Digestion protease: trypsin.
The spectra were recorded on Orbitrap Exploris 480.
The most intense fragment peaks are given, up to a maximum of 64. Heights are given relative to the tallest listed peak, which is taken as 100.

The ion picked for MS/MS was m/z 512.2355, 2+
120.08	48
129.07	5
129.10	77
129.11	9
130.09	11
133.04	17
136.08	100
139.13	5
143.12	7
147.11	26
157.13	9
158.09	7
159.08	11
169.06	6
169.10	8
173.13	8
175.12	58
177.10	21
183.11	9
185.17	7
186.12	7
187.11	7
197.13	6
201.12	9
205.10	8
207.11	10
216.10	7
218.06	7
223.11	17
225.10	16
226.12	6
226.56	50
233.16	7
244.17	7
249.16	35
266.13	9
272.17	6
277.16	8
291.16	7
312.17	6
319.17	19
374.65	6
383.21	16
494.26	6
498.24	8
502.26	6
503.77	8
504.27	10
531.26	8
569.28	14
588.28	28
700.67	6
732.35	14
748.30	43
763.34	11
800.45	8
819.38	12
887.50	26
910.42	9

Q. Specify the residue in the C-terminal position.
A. Arginine (R).

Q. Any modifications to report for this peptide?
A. The answer is no.

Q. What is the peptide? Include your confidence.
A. GFSYADAHR - 99%

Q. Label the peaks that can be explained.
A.
120.08	imm(F)
129.11	imm(R)
136.08	imm(Y)
158.09	y1-NH3
175.12	y1
177.10	a2
205.10	b2
312.17	y2
383.21	y3
498.24	y4
569.28	y5
732.35	y6
819.38	y7

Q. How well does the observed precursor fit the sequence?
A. Compared with the calculated m/z (512.2358), the error amounts to -0.5 ppm.

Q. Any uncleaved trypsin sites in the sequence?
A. No missed cleavages.

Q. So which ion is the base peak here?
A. m/z 136.08 corresponds to imm(Y), i.e. the immonium ion of tyrosine.